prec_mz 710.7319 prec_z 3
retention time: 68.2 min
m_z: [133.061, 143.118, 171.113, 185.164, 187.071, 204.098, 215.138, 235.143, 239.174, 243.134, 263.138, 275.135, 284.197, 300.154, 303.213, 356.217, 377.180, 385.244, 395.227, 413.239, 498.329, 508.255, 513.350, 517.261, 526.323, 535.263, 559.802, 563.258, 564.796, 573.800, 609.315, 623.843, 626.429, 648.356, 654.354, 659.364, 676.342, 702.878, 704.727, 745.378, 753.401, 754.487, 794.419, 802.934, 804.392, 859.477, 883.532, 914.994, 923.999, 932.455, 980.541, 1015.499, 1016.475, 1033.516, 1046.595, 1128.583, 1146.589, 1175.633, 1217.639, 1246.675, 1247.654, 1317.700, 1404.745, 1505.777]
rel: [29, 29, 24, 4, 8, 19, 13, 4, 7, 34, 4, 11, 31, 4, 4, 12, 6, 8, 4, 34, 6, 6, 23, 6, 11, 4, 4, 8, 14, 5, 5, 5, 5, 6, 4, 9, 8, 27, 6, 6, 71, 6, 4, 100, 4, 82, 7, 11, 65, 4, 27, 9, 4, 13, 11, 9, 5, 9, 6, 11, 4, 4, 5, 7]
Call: GLLEIVTSAAEYEQLPIRK
Posterior probability: 0.99
Could also be: n/a
Modified residues: none; Calculated mass: 2129.1732 Da; Error: +0.3 ppm; Bonds covered: 15 of 18; Protein match: Pre-mRNA-splicing factor brr2 (brr2, Q9UT24); Residues: 1880-1898; Protein's organism: Schizosaccharomyces pombe; Precursor neutral mass: 2129.174 Da; Order not fixed by the main ion series: G1-L2, P16-I17, R18-K19
Annotated peaks: y14++ = 802.934 | y15++ = 859.477 | y13++ = 753.401 | y16++ = 923.999 | b4 = 413.239 | int. LE = 243.134 | b3 = 284.197 | a2 = 143.118 | y12++ = 702.878 | y17++ = 980.541 | b2 = 171.113 | y4 = 513.350 | int. LE-CO = 215.138 | int. LLE = 356.217 | b5 = 526.323 | y10 = 1246.675 | y16-H2O++ = 914.994 | y8 = 1046.595 | y9 = 1175.633 | y11++ = 659.364 | a4 = 385.244 | y7 = 883.532 | a5 = 498.329 | parent-H2O+++ = 704.727 | y6 = 754.487 | y10++ = 623.843 | y12 = 1404.745 | y5 = 626.429 | y14-NH3++ = 794.419 | y2 = 303.213 | b4-H2O = 395.227 | b12 = 1247.654

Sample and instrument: The sample originates from Schizosaccharomyces pombe. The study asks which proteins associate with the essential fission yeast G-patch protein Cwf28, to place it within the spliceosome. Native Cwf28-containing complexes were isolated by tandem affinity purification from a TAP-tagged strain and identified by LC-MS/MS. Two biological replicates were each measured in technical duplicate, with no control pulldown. Protease used: trypsin. These are HCD spectra acquired on LTQ Orbitrap Elite.